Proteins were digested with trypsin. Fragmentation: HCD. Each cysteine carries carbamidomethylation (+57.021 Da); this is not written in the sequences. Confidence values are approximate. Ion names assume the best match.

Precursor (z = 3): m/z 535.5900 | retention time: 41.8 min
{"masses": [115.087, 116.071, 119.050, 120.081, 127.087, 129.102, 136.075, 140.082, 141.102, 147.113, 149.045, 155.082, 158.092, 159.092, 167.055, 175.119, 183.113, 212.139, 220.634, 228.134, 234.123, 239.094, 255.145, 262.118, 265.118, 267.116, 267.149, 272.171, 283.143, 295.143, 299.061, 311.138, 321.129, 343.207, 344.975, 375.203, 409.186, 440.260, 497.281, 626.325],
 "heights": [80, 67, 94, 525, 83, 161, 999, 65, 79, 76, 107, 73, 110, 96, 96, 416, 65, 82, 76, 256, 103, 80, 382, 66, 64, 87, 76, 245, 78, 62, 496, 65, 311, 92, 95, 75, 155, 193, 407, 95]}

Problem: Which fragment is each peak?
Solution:
| m/z | ion |
|---|---|
| 175.119 | y1 |
| 272.171 | y2 |
| 343.207 | y3 |
| 440.260 | y4 |
| 220.634 | y4²⁺ |
| 497.281 | y5 |
| 626.325 | y6 |
| 228.134 | b2 |
| 375.203 | b3 |
| 158.092 | y1-NH3 |
| 255.145 | y2-NH3 |
| 127.087 | GP-CO internal |
| 155.082 | GP internal |
| 234.123 | NF-CO internal |
| 262.118 | NF internal |
| 267.149 | FF-CO internal |
| 283.143 | FY-CO internal |
| 295.143 | FF internal |
| 311.138 | FY internal |
| 409.186 | NFF internal |
| 120.081 | imm. F |
| 136.075 | imm. Y |

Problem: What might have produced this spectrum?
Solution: INFFYMYEGPAPR (secure)

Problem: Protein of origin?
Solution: Ectonucleotide pyrophosphatase/phosphodiesterase family member 3 (ENPP3, O14638), residues 393 to 405.

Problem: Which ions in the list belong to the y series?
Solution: y1, y2, y3, y4, y5 and y6.